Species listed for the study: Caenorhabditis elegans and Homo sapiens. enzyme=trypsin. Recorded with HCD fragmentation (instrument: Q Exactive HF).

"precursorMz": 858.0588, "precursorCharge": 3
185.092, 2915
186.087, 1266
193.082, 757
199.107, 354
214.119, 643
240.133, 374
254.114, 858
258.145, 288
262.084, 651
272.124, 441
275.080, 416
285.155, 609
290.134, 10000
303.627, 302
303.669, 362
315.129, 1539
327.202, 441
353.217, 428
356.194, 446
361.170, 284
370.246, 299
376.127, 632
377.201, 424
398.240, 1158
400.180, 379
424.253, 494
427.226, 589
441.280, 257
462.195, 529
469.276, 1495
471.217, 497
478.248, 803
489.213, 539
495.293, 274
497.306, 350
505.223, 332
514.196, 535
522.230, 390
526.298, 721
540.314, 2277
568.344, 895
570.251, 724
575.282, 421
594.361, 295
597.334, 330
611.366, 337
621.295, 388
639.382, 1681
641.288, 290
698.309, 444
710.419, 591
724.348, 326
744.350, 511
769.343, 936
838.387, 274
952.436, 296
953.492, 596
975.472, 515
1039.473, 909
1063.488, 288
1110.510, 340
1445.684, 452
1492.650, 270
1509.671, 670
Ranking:
* NAEFLTC[Carbamidomethyl]NIPTSNASNNM[Oxidation]VTTEK [firm]
Monoisotopic mass: 2571.1581 Da
Cleavages seen: 12 of 22
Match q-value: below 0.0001
Species: Homo sapiens
Stretches of unproven order: N1-A2, T6-I9, P10-N13, M18-V19, T21-K23
Ions assigned: y3 at 377.201 | y4 at 478.248 | y6 at 724.348 | y7 at 838.387 | y8 at 952.436 | y9 at 1039.473 | y10 at 1110.510 | y14 at 1509.671 | b2 at 186.087 | b3 at 315.129 | b4 at 462.195 | b5 at 575.282 | b9 at 1063.488 | y2-H2O at 258.145 | y9-CH4SO at 975.472 | y13-NH3²⁺ at 698.309 | y14-CH4SO at 1445.684 | y14-NH3 at 1492.650